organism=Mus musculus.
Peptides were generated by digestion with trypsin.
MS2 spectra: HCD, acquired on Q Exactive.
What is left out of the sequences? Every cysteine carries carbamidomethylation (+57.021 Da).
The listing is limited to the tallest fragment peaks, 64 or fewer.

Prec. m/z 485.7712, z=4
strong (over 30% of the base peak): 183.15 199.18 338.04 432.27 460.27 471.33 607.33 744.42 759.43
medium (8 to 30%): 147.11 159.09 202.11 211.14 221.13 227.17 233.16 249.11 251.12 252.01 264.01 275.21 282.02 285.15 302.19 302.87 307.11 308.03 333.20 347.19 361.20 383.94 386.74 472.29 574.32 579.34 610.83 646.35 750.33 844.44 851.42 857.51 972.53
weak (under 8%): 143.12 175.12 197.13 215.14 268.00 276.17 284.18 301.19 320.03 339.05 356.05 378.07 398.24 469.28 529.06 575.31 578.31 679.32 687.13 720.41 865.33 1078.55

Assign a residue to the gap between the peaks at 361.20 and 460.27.
The residue mass of valine (V) is 99.07, which matches the gap of 99.07.

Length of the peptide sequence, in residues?
Peptide length = 16 residues.

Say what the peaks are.
147.11 y1, 275.21 y2, 333.20 a3, 361.20 b3, 432.27 a4, 460.27 b4, 471.33 y4, 579.34 a5, 607.33 b5, 610.83 y10(2+), 720.41 b6, 844.44 y7, 972.53 y8

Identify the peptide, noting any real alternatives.
RGFVFITFKEEDPVKK, probability 0.99